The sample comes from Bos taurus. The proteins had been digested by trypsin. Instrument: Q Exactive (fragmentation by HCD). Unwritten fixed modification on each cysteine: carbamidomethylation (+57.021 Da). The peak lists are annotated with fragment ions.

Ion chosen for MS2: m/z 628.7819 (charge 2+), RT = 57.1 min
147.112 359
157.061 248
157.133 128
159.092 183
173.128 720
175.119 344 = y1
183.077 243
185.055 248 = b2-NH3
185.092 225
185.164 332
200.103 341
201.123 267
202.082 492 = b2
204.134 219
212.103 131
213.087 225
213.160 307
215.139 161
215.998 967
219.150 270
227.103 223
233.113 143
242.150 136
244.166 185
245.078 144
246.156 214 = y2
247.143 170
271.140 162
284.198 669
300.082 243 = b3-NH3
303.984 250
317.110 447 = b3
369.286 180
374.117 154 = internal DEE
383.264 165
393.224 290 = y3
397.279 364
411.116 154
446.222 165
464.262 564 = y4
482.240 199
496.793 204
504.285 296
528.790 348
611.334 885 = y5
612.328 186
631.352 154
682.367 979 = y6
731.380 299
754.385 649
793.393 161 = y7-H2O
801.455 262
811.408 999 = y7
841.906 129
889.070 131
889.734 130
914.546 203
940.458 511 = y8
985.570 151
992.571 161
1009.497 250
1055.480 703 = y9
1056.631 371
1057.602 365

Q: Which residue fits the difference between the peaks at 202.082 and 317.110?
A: That is a gap of 115.028, so it matches aspartate (D) (residue mass 115.027).

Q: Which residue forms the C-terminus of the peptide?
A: Arginine, written R.

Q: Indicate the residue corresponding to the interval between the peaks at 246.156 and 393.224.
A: With a residue mass of 147.068, phenylalanine (F) matches the gap of 147.068.

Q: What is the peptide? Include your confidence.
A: SNDEEAFAFAR 99%